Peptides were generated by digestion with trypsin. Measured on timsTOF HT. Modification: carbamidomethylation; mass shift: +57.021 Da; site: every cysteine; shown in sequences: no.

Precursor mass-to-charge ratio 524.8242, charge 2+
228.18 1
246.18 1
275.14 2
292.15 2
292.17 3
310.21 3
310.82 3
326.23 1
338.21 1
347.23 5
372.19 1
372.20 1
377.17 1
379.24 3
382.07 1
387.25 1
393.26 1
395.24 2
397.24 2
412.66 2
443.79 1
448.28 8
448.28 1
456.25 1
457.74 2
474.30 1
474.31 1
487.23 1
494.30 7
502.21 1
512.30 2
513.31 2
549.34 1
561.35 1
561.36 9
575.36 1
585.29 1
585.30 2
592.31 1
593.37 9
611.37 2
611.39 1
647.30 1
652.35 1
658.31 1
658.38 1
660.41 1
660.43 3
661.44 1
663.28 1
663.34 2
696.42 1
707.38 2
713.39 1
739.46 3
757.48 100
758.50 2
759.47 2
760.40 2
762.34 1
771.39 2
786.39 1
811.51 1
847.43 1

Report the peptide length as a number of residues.
Residues: 9.

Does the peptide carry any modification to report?
None to report.

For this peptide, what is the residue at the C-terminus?
K, that is, lysine.

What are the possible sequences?
1. YKPVITTVK (confidence 99%)

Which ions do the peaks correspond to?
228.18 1 ?
246.18 1 y_2+
275.14 2 b_2-NH3+
292.15 2 ?
292.17 3 b_2+
310.21 3 int PVI
310.82 3 ?
326.23 1 ?
338.21 1 ?
347.23 5 y_3+
372.19 1 b_3-NH3+
372.20 1 ?
377.17 1 ?
379.24 3 y_7++
382.07 1 ?
387.25 1 ?
393.26 1 ?
395.24 2 ?
397.24 2 ?
412.66 2 ?
443.79 1 ?
448.28 8 y_4+
448.28 1 ?
456.25 1 ?
457.74 2 ?
474.30 1 ?
474.31 1 ?
487.23 1 ?
494.30 7 ?
502.21 1 ?
512.30 2 ?
513.31 2 ?
549.34 1 ?
561.35 1 ?
561.36 9 y_5+
575.36 1 ?
585.29 1 ?
585.30 2 ?
592.31 1 ?
593.37 9 ?
611.37 2 ?
611.39 1 ?
647.30 1 ?
652.35 1 ?
658.31 1 ?
658.38 1 ?
660.41 1 ?
660.43 3 y_6+
661.44 1 ?
663.28 1 ?
663.34 2 ?
696.42 1 ?
707.38 2 ?
713.39 1 ?
739.46 3 y_7-H2O+
757.48 100 y_7+
758.50 2 ?
759.47 2 ?
760.40 2 ?
762.34 1 ?
771.39 2 ?
786.39 1 ?
811.51 1 ?
847.43 1 ?

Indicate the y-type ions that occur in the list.
y2, y3, y4, y5, y6 and y7.